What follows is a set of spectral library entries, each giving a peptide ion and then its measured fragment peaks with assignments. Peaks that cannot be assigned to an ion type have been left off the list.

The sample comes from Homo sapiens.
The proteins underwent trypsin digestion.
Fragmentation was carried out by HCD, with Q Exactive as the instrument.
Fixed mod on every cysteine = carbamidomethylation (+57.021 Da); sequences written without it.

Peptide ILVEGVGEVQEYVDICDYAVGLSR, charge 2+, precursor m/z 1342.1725
199.180 13 a_2
227.175 46 b_2
229.118 17 internal VE
262.148 10 y_2
286.140 19 internal VEG
326.244 12 b_3
399.224 27 internal LVEG
432.254 74 y_4
512.306 24 b_5
531.322 14 y_5
602.367 20 y_6
684.332 19 y_12++
765.421 70 y_7
1040.496 38 y_9
1153.564 87 y_10
1268.593 56 y_11
1367.666 46 y_12
1530.716 60 y_13
1787.823 45 y_15
1886.885 48 y_16
2072.971 100 y_18
Probability: 0.99